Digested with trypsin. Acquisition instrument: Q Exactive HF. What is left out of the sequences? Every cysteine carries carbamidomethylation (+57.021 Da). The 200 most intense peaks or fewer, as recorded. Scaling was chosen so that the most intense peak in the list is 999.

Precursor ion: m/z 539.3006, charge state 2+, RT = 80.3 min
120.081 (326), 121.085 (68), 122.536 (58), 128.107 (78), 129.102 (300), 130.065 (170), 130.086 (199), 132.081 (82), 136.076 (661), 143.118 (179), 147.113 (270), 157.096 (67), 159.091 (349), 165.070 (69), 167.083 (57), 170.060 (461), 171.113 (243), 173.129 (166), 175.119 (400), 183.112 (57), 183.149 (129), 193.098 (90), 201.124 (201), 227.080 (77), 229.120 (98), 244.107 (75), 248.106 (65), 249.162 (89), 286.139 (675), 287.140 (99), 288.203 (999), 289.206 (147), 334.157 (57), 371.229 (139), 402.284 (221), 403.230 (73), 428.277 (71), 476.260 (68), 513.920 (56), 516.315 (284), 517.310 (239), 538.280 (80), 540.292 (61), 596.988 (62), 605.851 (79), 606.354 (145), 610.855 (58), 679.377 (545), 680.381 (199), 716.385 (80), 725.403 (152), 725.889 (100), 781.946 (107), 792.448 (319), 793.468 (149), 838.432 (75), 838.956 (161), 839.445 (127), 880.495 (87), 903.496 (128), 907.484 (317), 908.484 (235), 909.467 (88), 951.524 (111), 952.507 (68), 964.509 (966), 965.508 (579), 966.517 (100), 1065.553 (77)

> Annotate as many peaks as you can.
imm. Y (136.076) | a2 (143.118) | b2 (171.113) | y1 (175.119) | internal DL-CO (201.124) | internal DL (229.120) | b3 (286.139) | b3 isotope (287.140) | y2 (288.203) | y2 isotope (289.206) | y3 (403.230) | y4 (516.315) | y5 (679.377) | y5 isotope (680.381) | y7 (907.484) | y7 isotope (908.484) | y8 (964.509) | y8 isotope (965.508) | y8 2nd isotope (966.517)

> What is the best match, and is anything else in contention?
IGDLYIDLR (confident)

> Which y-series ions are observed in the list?
y1, y2, y3, y4, y5, y7 and y8.

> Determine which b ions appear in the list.
b2 and b3.